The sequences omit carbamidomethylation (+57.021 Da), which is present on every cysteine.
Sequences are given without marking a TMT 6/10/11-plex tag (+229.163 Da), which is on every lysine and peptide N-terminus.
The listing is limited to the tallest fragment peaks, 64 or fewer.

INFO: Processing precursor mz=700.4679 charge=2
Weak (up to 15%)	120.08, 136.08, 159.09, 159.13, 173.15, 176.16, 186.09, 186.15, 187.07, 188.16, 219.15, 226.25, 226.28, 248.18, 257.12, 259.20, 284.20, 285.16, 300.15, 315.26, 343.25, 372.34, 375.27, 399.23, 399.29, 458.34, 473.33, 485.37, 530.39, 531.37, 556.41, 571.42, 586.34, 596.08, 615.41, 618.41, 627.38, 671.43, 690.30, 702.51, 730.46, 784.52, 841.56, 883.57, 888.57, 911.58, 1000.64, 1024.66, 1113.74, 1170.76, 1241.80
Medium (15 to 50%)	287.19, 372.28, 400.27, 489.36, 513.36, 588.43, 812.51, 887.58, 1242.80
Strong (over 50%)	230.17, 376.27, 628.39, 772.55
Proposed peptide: GLLN[Deamidated]AIVIK, 0.99
Calculated monoisotopic mass: 1398.9216 Da; Error: -0.2 ppm; Explained intensity: 76%; Backbone bonds with an ion: 7 of 8; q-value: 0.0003; Organism: Homo sapiens
Annotated peaks: 187.07 int N[Deamidated]A | 230.17 tag ion | 259.20 a1+ | 284.20 int AIV | 287.19 b1+ | 300.15 int LN[Deamidated]A | 372.28 a2+ | 376.27 y1+ | 399.23 int N[Deamidated]AIV | 400.27 b2+ | 485.37 a3+ | 489.36 y2+ | 513.36 b3+ | 588.43 y3+ | 628.39 b4+ | 772.55 y5+ | 784.52 a6+ | 812.51 b6+ | 883.57 a7+ | 887.58 y6+ | 911.58 b7+ | 1024.66 b8+ | 1113.74 y8+

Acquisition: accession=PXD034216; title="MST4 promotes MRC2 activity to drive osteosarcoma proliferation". The sample analysed here came from Homo sapiens. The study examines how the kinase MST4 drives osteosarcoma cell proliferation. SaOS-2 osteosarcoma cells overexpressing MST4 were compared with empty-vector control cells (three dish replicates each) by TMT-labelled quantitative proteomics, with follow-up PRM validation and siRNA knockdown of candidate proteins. The sample: strain: SaOS-2; material: osteosarcoma cells; tmt mix: MST4 overexpression and empty vector control, three replicates each. Protease used: trypsin. Mass spectrometer Orbitrap Fusion, fragmentation HCD.